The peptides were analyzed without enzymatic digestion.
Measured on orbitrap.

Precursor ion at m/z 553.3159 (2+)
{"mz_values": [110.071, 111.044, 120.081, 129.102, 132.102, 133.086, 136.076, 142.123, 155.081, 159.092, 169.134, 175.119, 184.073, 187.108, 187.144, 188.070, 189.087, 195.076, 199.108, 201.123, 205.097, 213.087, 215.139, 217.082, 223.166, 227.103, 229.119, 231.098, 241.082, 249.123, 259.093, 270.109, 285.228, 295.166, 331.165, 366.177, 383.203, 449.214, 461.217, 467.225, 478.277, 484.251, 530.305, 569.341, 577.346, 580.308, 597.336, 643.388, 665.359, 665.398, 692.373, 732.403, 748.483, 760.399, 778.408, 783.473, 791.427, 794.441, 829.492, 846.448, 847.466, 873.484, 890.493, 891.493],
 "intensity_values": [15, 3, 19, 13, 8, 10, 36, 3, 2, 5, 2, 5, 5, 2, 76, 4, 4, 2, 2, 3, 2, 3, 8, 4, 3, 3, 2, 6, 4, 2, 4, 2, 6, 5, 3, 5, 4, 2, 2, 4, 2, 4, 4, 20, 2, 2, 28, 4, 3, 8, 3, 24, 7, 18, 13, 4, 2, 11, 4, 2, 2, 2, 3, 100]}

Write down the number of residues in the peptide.
Length: 9 residues.

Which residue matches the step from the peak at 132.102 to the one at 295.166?
The two peaks differ by 163.064; this matches tyrosine (Y), residue mass 163.063.

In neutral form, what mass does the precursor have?
Result 1104.617 Da; calc: (m/z − 1.00728) × 2.

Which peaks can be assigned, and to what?
132.102: y1
136.076: Imm-Y
187.144: a2
199.108: int PE-CO
215.139: b2
227.103: int PE
295.166: y2
383.203: int PER
484.251: int PERT
569.341: a5
580.308: b5-NH3
597.336: b5
665.398: y5
760.399: int PERTLY
794.441: y6
873.484: y7-H2O
891.493: y7

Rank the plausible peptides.
1. TLPERTLYL - very strong